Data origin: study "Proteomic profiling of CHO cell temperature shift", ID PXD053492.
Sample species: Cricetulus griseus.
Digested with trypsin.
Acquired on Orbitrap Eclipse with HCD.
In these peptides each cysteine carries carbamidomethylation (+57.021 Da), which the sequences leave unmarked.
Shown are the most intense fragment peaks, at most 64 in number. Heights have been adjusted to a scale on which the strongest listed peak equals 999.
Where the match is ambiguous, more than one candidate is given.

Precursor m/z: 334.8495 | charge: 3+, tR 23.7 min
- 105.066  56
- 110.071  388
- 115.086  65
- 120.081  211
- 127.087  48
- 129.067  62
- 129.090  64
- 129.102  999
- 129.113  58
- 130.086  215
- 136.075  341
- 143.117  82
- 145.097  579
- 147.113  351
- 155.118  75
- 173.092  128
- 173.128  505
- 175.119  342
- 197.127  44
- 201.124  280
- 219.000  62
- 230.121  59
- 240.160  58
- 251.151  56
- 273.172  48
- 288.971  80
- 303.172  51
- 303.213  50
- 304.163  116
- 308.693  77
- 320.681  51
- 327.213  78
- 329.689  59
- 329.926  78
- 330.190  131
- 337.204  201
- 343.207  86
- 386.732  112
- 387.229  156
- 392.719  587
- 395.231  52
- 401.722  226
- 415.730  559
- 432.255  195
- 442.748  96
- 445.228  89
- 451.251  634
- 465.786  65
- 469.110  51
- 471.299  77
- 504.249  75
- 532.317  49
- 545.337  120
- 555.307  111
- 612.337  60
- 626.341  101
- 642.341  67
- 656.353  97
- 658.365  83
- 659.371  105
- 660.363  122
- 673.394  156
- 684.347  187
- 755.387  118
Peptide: LSEQGILDK - low; or TAGLRPMEK - very low
Assignments under the best match: 147.113 = y(1) | 545.337 = y(5) | 273.172 = y(5)^2 | 673.394 = y(6) | 337.204 = y(6)^2 | 401.722 = y(7)^2 | 445.228 = y(8)^2 | 201.124 = b(2) | 129.102 = y(1)-18 | 130.086 = y(1)-17 | 656.353 = y(6)-17 | 392.719 = y(7)-18^2 | 173.128 = a(2)